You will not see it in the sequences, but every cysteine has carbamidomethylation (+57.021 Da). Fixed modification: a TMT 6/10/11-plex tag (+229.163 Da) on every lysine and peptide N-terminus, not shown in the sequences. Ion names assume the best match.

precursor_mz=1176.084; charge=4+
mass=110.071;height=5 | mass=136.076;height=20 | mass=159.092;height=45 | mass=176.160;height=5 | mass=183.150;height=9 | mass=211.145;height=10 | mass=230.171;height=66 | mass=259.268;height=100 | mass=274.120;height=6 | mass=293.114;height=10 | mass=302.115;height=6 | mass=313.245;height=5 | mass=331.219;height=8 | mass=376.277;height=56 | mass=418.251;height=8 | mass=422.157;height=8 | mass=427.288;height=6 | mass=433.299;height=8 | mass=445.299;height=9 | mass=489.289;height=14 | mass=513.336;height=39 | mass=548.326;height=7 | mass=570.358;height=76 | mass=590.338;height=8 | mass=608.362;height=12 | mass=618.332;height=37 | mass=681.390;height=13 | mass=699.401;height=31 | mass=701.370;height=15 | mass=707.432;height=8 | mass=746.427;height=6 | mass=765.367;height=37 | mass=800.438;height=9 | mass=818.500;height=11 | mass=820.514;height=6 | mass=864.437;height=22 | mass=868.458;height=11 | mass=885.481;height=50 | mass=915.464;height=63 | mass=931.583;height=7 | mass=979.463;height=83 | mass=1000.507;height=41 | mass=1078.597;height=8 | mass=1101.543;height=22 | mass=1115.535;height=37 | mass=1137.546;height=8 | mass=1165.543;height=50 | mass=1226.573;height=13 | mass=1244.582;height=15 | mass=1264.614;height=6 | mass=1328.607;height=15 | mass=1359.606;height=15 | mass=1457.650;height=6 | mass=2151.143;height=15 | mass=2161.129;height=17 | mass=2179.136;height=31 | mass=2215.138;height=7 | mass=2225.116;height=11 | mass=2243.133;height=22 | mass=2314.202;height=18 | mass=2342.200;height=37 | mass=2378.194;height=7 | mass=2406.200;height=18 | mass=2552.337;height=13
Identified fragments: y1 +K (376.277) | y2 +H (513.336) | y3 +G (570.358) | y4 +E (699.401) | y5 +W (885.481) | y6 +D (1000.507) | b1 +T (331.219) | b2 +S (418.251) | b3 +A (489.289) | b4 +E (618.332) | b5 +M[+15.9949] (765.367) | b6 +V (864.437) | b7 +D (979.463) | b8 +W (1165.543) | b9 +Y (1328.607) | b10 +E (1457.650) | b15 (2243.133) | b16 +Y (2406.200) | y4-H2O (681.390) | y5-NH3 (868.458) | y8-NH3 (1226.573) | b5-CH4SO (701.370) | b6-CH4SO (800.438) | b7-CH4SO (915.464) | b8-CH4SO (1101.543) | b9-CH4SO (1264.614) | b15-CH4SO (2179.136) | b15-H2O (2225.116) | b16-CH4SO (2342.200) | b18-CH4SO (2552.337) | a4 (590.338) | a8 (1137.546) | a15 (2215.138) | a16 (2378.194) | int(PI-CO) (183.150) | int(PI) (211.145) | int(DW-CO) (274.120) | int(YE) (293.114) | int(DW) (302.115) | int(YEE) (422.157) | int(SK-H2O) (427.288) | int(SK) (445.299) | int(SKY) (608.362) | int(VSKY) (707.432) | immonium H (110.071) | immonium Y (136.076) | immonium W (159.092) | cleaved tag (230.171)
Leading candidate: TSAEM[+15.9949]VDWYEELVSKYPIISIEDGLDENDWEGHK 99%
Mods: oxidation on M5 | Chemical formula: C202[13C]12H321N44[15N]3O69S | Intensity explained: 80% | Bond coverage: 18 of 33 | Protein match: Enolase (eno, P37869) | Residues: 266-299 | Organism: Bacillus subtilis | Order not shown by the fragments: E11-K15, P17-N28

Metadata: This sample is of Bacillus subtilis PY79 origin. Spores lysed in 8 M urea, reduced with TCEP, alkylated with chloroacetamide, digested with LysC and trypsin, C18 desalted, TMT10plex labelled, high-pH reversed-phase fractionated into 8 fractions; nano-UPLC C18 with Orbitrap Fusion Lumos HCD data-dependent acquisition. Sample details: strain: PY79; material: mature spores; extract: high pH reversed-phase peptide fraction; fraction: 4. Proteolysis was carried out with trypsin.